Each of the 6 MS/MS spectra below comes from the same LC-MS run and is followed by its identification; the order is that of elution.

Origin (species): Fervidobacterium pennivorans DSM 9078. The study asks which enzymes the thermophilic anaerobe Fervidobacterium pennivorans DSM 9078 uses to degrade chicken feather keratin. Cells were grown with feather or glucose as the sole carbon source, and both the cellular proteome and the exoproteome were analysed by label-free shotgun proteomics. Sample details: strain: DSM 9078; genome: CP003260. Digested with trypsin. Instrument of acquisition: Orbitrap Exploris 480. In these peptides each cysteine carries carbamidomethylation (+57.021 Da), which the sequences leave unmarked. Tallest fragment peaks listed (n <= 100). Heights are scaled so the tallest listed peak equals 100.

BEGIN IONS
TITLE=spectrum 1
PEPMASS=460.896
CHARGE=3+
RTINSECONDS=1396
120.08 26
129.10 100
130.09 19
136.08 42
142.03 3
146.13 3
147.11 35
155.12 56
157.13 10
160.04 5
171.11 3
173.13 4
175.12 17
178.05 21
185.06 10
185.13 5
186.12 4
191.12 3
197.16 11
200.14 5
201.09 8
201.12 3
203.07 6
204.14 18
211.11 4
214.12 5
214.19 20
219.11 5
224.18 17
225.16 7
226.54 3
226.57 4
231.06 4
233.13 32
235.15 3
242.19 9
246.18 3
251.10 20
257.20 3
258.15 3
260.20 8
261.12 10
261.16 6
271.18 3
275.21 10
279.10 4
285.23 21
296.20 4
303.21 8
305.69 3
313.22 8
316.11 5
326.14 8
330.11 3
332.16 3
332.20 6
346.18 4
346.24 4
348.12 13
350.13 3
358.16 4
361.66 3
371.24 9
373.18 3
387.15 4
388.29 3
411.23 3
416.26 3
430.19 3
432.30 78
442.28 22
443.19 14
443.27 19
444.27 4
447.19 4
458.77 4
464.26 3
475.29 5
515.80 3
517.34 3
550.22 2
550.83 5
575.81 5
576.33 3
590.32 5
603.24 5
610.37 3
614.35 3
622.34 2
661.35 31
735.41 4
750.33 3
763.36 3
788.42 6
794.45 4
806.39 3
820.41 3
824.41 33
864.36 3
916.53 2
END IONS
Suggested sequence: DDTRDFNELKK
P(correct): 90%
Modifications: none
Matched intensity: 22%
Bonds covered: 6 of 10
Annotation:
120.08 F immonium
129.10 y1-H2O
130.09 y1-NH3
147.11 y1
203.07 a2
231.06 b2
257.20 y2-H2O
275.21 y2
388.29 y3
517.34 y4
575.81 y9++
603.24 b5
614.35 y5-NH3
864.36 b7

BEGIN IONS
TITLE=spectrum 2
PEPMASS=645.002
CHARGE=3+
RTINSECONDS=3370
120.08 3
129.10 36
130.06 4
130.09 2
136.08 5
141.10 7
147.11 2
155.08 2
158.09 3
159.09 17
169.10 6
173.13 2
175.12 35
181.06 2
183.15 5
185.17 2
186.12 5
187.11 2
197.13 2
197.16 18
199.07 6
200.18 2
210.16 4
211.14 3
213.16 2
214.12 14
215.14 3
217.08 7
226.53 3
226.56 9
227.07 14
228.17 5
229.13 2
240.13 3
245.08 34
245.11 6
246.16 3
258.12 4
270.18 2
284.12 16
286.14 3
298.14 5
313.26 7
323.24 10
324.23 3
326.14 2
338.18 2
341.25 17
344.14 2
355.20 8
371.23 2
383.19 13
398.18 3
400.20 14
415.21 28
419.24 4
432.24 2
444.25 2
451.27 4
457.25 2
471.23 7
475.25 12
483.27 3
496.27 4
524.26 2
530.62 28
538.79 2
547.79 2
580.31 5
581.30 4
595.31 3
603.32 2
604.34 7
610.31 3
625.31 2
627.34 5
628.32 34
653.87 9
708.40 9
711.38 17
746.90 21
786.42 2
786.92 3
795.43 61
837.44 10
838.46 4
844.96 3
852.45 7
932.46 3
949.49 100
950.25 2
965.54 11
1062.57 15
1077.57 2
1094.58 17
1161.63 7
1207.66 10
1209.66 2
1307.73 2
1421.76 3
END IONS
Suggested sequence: EDVPADVIEKEKEIYR
P(correct): 99%
Modifications: none
Matched intensity: 42%
Bonds covered: 14 of 15
Annotation:
136.08 Y immonium
158.09 y1-NH3
175.12 y1
217.08 a2
227.07 b2-H2O
245.08 b2
284.12 int PAD
286.14 int ADV
326.14 b3-H2O
338.18 y2
344.14 b3
371.23 int IEK
383.19 int DVPA
451.27 y3
483.27 y7++
496.27 int PADVI
530.62 y13+++
538.79 y8-H2O++
547.79 y8++
580.31 y4
604.34 y9++
625.31 int PADVIE
653.87 y10++
708.40 y5
711.38 y11++
746.90 y12++
786.42 y13-H2O++
786.92 y13-NH3++
795.43 y13++
837.44 y6
844.96 y14++
965.54 y7
1094.58 y8
1207.66 y9
1421.76 y11

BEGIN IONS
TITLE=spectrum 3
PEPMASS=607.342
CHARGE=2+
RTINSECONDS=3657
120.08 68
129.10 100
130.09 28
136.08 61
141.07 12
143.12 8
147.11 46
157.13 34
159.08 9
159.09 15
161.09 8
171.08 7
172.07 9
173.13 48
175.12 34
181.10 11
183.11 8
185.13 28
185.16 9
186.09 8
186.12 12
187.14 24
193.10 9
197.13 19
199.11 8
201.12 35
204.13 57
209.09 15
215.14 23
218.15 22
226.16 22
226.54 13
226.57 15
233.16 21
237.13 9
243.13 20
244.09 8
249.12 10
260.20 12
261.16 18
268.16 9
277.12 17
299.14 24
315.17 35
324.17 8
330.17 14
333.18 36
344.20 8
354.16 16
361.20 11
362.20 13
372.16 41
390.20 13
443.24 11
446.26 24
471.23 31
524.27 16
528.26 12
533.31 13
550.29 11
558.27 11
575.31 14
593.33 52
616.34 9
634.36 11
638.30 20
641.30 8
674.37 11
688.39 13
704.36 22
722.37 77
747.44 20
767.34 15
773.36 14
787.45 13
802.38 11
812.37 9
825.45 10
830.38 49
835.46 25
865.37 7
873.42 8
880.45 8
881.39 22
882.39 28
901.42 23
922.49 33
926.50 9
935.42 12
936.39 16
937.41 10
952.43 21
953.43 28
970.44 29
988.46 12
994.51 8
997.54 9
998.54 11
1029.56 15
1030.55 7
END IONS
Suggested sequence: LAGNALDDAIIK
P(correct): 90%
Modifications: none
Matched intensity: 14%
Bonds covered: 5 of 11
Annotation:
129.10 y1-H2O
130.09 y1-NH3
147.11 y1
157.13 a2
185.13 b2
260.20 y2
674.37 y6
787.45 y7
1029.56 y10
Apparently also in the isolation window: FSHVSTGGGASLEFLEGK, 3+, precursor 608.30. Ions: y2 204.13, y3 333.18, b3 372.16, y4 446.26, b4 471.23, b5 558.27, y5 593.33, y6 722.37, b8 773.36, b9 830.38, y7 835.46, b10 901.42, y8 922.49

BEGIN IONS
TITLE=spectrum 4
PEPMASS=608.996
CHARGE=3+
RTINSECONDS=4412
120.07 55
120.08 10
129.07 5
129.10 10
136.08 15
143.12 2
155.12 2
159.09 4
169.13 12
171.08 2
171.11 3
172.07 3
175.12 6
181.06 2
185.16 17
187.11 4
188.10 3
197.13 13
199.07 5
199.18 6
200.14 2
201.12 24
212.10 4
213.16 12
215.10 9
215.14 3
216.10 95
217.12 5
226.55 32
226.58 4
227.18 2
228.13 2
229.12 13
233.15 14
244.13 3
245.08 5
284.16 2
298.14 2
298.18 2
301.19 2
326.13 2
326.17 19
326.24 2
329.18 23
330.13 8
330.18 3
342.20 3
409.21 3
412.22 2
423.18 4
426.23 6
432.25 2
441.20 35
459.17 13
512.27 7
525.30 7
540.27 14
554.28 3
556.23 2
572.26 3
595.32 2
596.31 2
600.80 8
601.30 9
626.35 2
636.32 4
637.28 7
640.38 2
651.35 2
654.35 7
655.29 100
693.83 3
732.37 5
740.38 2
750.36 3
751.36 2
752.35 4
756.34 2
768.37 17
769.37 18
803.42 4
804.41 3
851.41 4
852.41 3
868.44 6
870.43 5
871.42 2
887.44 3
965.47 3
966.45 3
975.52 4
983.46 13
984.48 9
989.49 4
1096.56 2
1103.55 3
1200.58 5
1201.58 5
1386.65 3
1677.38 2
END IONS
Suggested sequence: IVIIDAPNWAHYSAVR
P(correct): 90%
Modifications: none
Matched intensity: 14%
Bonds covered: 12 of 15
Annotation:
136.08 Y immonium
159.09 W immonium
175.12 y1
185.16 a2
213.16 b2
326.24 b3
432.25 y4
595.32 y5
600.80 y10++
601.30 y10++ iso1
636.32 y11++
693.83 y12++
732.37 y6
750.36 y13++
803.42 y7
989.49 y8
1103.55 y9
1200.58 y10
1201.58 y10 iso1
1386.65 y12

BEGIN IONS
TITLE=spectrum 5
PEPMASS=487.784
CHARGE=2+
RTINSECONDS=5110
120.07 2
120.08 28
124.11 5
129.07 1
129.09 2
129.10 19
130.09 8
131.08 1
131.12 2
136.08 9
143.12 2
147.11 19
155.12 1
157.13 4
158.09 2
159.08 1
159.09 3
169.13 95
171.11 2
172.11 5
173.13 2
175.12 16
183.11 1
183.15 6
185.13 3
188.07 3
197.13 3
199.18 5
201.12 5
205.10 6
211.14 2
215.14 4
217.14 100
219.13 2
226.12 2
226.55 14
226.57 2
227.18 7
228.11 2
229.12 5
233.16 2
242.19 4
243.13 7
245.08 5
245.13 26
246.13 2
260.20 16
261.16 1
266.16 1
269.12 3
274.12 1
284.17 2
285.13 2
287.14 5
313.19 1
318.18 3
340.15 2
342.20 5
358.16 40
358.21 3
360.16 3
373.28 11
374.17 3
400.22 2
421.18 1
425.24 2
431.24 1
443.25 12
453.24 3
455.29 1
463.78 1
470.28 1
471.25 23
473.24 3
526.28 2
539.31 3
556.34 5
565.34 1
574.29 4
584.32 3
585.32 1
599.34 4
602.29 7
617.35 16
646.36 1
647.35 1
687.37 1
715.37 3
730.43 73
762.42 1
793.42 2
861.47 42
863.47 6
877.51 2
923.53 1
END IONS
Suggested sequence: IMLEDLLK
P(correct): 99%
Modifications: none
Matched intensity: 59%
Bonds covered: 6 of 7
Annotation:
129.10 y1-H2O
130.09 y1-NH3
147.11 y1
199.18 int LL-CO
201.12 int DL-CO
215.14 int LE-CO
217.14 a2
227.18 int LL
229.12 int DL
242.19 y2-H2O
243.13 int LE
245.13 b2
260.20 y2
340.15 int LED-H2O
342.20 int DLL
358.16 int LED
358.21 b3
373.28 y3
374.17 int MLE
431.24 y7++
471.25 int LEDL
574.29 a5
599.34 y5-H2O
602.29 b5
617.35 y5
715.37 b6
730.43 y6
861.47 y7

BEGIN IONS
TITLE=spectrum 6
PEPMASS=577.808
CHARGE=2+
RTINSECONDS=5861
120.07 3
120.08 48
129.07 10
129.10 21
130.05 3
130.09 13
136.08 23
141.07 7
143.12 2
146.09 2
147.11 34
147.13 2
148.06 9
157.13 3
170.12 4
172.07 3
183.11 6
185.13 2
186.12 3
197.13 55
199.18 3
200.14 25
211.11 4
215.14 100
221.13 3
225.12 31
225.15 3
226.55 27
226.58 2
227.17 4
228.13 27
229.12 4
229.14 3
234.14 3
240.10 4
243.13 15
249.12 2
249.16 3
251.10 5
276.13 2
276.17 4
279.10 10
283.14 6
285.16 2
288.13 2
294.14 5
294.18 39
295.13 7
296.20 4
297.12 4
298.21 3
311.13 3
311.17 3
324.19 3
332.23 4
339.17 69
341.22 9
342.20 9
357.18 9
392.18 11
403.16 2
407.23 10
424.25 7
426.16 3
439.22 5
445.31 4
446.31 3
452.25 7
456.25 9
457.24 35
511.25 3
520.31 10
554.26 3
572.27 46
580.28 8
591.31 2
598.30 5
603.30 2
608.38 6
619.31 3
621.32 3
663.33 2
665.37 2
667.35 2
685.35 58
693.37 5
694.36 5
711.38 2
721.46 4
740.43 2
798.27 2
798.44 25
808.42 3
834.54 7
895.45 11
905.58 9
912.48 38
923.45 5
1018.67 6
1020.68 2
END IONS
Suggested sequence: ELNLLDYFK
P(correct): 99%
Modifications: none
Matched intensity: 68%
Bonds covered: 7 of 8
Annotation:
120.08 F immonium
129.10 y1-H2O
130.09 y1-NH3
136.08 Y immonium
147.11 y1
199.18 int LL-CO
200.14 int LN-CO
215.14 a2
225.12 b2-H2O
227.17 int LL
228.13 int LN
229.12 int LD
243.13 b2
251.10 int DY-CO
276.17 y2-H2O
279.10 int DY
294.18 y2
339.17 b3-H2O
341.22 int LNL
342.20 int LLD
357.18 b3
392.18 int LDY
426.16 int DYF
452.25 b4-H2O
456.25 int NLLD
457.24 y3
554.26 y4-H2O
572.27 y4
667.35 y5-H2O
685.35 y5
798.44 y6
895.45 y7-NH3
912.48 y7
Apparently also in the isolation window: QQGLGNILALLYLGKK, 3+, precursor 577.02. Ions: y3 332.23, y4 445.31, b6 598.30, y5 608.38, b7 711.38, y6 721.46, y7 834.54, y8 905.58, y9 1018.67